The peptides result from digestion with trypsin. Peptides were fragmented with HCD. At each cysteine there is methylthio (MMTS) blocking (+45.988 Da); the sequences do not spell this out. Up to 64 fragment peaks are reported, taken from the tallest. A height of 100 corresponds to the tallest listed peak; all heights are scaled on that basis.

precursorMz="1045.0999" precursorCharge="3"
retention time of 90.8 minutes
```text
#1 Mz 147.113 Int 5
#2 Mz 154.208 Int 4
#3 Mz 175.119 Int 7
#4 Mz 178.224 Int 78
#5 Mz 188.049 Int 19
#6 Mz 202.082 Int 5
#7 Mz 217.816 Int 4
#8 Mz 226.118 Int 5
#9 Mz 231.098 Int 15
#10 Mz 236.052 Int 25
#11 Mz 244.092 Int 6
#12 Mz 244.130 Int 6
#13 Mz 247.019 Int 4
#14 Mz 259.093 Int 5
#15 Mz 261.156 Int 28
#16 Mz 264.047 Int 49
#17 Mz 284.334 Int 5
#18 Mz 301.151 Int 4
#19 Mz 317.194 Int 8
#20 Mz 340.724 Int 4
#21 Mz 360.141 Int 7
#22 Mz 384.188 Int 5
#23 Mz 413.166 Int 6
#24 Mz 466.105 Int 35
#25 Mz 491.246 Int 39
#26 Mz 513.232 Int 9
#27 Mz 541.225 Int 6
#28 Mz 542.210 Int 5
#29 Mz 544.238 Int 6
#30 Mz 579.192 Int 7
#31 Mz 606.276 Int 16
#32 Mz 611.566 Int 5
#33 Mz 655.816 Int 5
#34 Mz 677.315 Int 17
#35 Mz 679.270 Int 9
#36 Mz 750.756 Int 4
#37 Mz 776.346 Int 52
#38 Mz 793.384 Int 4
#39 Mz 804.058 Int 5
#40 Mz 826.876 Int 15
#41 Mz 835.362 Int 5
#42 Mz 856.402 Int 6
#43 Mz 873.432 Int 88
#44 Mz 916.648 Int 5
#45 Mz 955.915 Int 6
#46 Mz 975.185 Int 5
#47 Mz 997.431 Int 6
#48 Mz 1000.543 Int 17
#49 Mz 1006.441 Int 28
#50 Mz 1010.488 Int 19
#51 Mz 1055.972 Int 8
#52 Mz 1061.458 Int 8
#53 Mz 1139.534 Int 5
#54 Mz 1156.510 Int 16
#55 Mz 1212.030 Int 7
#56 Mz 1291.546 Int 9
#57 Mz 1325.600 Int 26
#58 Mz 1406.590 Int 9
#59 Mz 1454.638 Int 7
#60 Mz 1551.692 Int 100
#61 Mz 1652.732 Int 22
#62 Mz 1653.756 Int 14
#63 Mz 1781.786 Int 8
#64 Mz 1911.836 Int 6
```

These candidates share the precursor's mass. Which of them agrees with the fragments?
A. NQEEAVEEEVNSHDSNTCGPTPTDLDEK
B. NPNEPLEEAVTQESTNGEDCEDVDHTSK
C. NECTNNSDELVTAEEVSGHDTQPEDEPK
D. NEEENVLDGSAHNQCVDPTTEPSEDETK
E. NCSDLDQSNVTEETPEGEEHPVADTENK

E, that is, NCSDLDQSNVTEETPEGEEHPVADTENK. Match counts for b and y ions: 1 for A, 2 for B, 2 for C, 2 for D and 22 for E.

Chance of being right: 0.99
Annotated peaks: 1551.692 (y14) | 873.432 (y8) | 776.346 (y14²⁺) | 264.047 (b2) | 491.246 (y4) | 466.105 (b4) | 261.156 (y2) | 1006.441 (y18²⁺) | 1325.600 (y12) | 236.052 (a2) | 1652.732 (y15) | 1010.488 (y9) | 677.315 (y6) | 606.276 (y5) | 1156.510 (y21²⁺) | 231.098 (int TE) | 826.876 (y15²⁺) | 679.270 (int PEGEEH) | 1781.786 (y16) | 1055.972 (y19²⁺) | 1212.030 (y22-NH3²⁺) | 360.141 (int TEE) | 1454.638 (y13) | 579.192 (b5) | 244.092 (int DQ) | 997.431 (y18-H2O²⁺) | 955.915 (y17²⁺) | 244.130 (y2-NH3) | 413.166 (int PEGE) | 856.402 (y8-NH3) | 259.093 (int EE) | 1139.534 (y10) | 542.210 (int PEGEE) | 202.082 (int SN) | 147.113 (y1) | 301.151 (int SNV) | 247.019 (b2-NH3)